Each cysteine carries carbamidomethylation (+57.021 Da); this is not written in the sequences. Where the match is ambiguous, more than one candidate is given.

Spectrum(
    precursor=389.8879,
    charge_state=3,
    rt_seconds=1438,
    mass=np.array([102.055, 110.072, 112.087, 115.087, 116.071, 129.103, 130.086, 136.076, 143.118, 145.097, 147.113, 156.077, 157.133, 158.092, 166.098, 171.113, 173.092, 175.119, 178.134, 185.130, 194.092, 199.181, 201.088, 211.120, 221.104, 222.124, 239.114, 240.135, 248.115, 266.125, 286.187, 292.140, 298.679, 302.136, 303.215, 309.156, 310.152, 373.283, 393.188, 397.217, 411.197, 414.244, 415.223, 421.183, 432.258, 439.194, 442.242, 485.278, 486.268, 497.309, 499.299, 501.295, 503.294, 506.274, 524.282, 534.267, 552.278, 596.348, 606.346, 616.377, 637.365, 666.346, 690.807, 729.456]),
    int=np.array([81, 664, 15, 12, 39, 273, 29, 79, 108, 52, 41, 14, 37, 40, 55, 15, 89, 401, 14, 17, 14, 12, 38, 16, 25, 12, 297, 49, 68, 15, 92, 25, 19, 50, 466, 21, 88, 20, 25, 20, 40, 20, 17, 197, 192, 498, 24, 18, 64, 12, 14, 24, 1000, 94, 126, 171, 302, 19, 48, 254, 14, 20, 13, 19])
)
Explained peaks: 175.119 y1, 303.215 y2, 432.258 y3, 503.294 y4, 616.377 y5, 729.456 y6, 239.114 b2, 310.152 b3, 439.194 b4, 552.278 b5, 158.092 y1-NH3, 286.187 y2-NH3, 414.244 y3-H2O, 486.268 y4-NH3, 221.104 b2-H2O, 292.140 b3-H2O, 421.183 b4-H2O, 534.267 b5-H2O, 211.120 a2, 411.197 a4, 524.282 a5, 145.097 int TA-CO, 157.133 int IA-CO, 173.092 int TA, 185.130 int IA, 201.088 int AE, 302.136 int TAE, 415.223 int TAEL, 102.055 imm. E, 110.072 imm. H, 112.087 imm. R-NH3
Proposed peptide: HTAELIAEKR (0.99)
Modified residues: none
Molecular formula: C50H86N16O16
Calculated monoisotopic mass: 1166.6408 Da
Precursor mass error: +0.9 ppm
Share of listed intensity explained: 81%
Bonds covered: 8 of 9
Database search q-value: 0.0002
Residues the ladder does not order: H1-T2

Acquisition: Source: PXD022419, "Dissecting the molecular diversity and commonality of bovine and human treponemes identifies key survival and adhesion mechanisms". The sample: organism: Treponema pedis; material: cell pellet. The digest was prepared with trypsin. Instrument of acquisition: Q Exactive.